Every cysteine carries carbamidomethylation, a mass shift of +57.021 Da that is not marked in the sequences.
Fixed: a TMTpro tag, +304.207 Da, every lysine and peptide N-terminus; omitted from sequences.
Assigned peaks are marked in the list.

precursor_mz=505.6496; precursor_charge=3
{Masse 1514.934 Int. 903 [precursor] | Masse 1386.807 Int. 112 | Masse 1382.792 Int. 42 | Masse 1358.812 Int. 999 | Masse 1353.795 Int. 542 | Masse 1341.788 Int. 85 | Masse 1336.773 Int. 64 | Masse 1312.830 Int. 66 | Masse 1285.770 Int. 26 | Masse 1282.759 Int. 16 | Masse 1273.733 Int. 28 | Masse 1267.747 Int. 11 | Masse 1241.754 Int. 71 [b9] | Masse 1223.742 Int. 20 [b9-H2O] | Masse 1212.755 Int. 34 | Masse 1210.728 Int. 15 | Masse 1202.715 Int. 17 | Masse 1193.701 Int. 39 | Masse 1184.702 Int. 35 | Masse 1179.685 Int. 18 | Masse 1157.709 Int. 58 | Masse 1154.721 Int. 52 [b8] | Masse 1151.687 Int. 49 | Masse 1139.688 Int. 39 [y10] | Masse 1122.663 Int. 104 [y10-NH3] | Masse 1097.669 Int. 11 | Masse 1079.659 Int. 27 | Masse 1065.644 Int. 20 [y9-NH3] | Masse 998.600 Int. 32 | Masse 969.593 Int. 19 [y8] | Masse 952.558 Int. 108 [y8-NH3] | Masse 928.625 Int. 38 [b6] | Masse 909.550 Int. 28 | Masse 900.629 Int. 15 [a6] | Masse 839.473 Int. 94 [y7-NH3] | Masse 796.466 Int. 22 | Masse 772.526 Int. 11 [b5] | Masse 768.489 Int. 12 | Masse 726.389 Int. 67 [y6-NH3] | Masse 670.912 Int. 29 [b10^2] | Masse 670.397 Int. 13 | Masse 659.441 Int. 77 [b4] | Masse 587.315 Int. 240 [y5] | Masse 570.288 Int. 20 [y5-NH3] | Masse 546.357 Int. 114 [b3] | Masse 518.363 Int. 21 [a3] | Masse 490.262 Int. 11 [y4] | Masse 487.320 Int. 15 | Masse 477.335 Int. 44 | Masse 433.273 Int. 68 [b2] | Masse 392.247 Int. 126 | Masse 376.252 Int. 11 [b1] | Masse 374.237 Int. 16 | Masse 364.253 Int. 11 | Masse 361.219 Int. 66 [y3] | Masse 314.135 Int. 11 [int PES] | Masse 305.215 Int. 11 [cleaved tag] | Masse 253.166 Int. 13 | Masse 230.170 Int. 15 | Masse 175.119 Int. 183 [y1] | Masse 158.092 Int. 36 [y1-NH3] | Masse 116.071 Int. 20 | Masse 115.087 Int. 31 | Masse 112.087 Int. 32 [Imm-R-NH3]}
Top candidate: AGILLRPESVR
ID confidence: 99%
Other candidates: -
PTMs: only the fixed ones | Intensity explained: 48% | Bonds covered: 10 of 10 | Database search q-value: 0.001 | Species: Rattus norvegicus | Termini: one end was not made by the enzyme

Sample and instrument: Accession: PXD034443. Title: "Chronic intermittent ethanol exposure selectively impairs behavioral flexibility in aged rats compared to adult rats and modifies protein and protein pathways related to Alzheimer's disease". The sample analysed here came from Rattus norvegicus. Digestion: trypsin. What were the spectra measured on? Q Exactive HF.